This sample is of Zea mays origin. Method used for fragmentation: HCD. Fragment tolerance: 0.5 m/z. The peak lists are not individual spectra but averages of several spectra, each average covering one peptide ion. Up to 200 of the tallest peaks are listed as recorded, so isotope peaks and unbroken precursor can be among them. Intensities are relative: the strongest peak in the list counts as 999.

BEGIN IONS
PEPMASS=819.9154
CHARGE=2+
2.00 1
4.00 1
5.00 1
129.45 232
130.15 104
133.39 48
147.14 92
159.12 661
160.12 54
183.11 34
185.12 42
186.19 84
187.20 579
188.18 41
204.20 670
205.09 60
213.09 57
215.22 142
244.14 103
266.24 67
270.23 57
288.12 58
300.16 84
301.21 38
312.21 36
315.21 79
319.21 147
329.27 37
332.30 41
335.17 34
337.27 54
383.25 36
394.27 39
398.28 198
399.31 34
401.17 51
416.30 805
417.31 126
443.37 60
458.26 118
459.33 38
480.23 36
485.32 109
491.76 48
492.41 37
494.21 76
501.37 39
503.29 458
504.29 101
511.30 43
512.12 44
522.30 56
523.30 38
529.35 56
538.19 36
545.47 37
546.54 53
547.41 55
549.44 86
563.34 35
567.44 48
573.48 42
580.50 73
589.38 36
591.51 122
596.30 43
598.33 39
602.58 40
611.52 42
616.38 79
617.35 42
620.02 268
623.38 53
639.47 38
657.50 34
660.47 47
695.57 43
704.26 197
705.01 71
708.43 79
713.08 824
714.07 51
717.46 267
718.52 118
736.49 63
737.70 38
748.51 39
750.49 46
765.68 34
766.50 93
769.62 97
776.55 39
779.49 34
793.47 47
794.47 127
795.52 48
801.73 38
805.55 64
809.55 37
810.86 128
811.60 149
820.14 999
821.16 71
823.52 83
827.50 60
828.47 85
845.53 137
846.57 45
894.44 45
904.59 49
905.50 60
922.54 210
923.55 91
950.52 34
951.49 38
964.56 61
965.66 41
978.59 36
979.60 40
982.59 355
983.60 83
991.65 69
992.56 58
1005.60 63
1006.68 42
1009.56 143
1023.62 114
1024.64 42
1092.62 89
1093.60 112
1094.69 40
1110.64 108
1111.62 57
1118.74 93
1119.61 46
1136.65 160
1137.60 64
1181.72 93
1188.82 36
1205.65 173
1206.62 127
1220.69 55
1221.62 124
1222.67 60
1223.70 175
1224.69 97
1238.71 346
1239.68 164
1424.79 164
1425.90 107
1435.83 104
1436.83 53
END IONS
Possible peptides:
  TLWGAQHQTLSPDGK [99%]
Modifications: none
Chemical formula: C72H111N21O23
Calculated monoisotopic mass: 1637.8162 Da
Share of listed intensity explained: 67%
Bonds covered: 14 of 14
Residues whose order the peaks leave open: none
Assigned peaks:
130.15	y(1)-NH3
147.14	y(1)
159.12	immonium W
186.19	y(2)-H2O
187.20	a(2)
204.20	y(2)
215.22	b(2)
319.21	y(3)
383.25	b(3)-H2O
398.28	y(4)-H2O
416.30	y(4)
417.31	y(4)+i
458.26	b(4)
459.33	b(4)+i
485.32	y(5)-H2O
501.37	a(5)
503.29	y(5)
504.29	y(5)+i
511.30	b(5)-H2O
529.35	b(5)
591.51	y(11)²⁺
616.38	y(6)
617.35	y(6)+i
620.02	y(12)²⁺
639.47	b(6)-H2O
657.50	b(6)
713.08	y(13)²⁺
717.46	y(7)
718.52	y(7)+i
766.50	a(7)
769.62	y(14)²⁺
776.55	b(7)-H2O
794.47	b(7)
795.52	b(7)+i
810.86	parent-H2O²⁺
827.50	y(8)-H2O
828.47	y(8)-NH3
845.53	y(8)
846.57	y(8)+i
904.59	b(8)-H2O
905.50	b(8)-NH3
922.54	b(8)
923.55	b(8)+i
964.56	y(9)-H2O
965.66	y(9)-H2O+i
982.59	y(9)
983.60	y(9)+i
1005.60	b(9)-H2O
1023.62	b(9)
1024.64	b(9)+i
1092.62	y(10)-H2O
1093.60	y(10)-NH3
1094.69	y(10)-NH3+i
1110.64	y(10)
1111.62	y(10)+i
1118.74	b(10)-H2O
1136.65	b(10)
1137.60	b(10)+i
1181.72	y(11)
1205.65	b(11)-H2O
1220.69	y(12)-H2O
1221.62	y(12)-NH3
1222.67	y(12)-NH3+i
1223.70	b(11)
1224.69	b(11)+i
1238.71	y(12)
1239.68	y(12)+i
1424.79	y(13)
1425.90	y(13)+i
1435.83	b(13)
1436.83	b(13)+i